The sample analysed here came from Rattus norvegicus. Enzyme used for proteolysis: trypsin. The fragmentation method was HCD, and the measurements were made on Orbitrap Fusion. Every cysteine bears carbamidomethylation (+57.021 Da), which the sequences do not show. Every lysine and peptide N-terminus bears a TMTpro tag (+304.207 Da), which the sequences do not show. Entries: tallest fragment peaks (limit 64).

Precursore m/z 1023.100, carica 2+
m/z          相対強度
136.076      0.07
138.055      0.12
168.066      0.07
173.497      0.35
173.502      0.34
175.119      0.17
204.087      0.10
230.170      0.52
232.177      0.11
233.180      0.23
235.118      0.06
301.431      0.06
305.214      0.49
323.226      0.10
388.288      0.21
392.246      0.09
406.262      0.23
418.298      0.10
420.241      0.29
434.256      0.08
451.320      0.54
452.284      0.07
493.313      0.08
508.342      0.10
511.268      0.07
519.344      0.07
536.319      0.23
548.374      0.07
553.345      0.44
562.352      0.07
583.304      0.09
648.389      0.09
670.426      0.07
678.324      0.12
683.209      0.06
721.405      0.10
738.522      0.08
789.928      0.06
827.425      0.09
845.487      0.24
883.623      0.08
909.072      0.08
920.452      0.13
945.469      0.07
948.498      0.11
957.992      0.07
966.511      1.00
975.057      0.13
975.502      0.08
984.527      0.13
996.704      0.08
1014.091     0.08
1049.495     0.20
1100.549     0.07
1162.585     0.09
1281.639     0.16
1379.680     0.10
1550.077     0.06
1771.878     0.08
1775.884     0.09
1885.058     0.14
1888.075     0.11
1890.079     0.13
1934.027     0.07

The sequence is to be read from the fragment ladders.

Precursor: m/z 1023.100; charge: 2+; neutral mass: 2044.185 Da.

y ladder, read from the C-terminal end, beginning with water plus a proton (19.018):
y1 451.320: +432.302 = K(+304.21)
y2 883.623: +432.303 = K(+304.21)
y3 996.704: +113.081 = L/I
From: last y ion; to: whole peptide (MH+); difference: 1048.49 = an unresolved gap

b ladder from the N-terminus, baseline proton = 1.007:
b1 420.241: +419.234 = D with the terminal +304.21
b3 678.324: +258.083 = perhaps E + E
b5 920.452: +242.128 = a gap that could be E + L/I
b6 1049.495: +129.043 = E
b7 1162.585: +113.090 = L/I
Delta (MH+ - H2O - last b): 864.60 = perhaps K(+304.21) + K(+304.21)

These singly charged ions give only part of the sequence: D<gap 258.083><gap 242.128>ELKK. L = Leu or Ile.

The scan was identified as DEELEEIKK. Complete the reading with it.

258.083: EE, 258.085 by calculation
242.128: LE, 242.127 by calculation
The whole peptide comes to 2044.187 Da, against 2044.185 measured.

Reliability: very high
What each peak is: 451.320 y1+ | 883.623 y2+ | 996.704 y3+ | 420.241 b1+ | 678.324 b3+ | 920.452 b5+ | 1049.495 b6+ | 1162.585 b7+ | 392.246 a1+ | 1014.091 precursor-H2O++ | 305.214 whole tag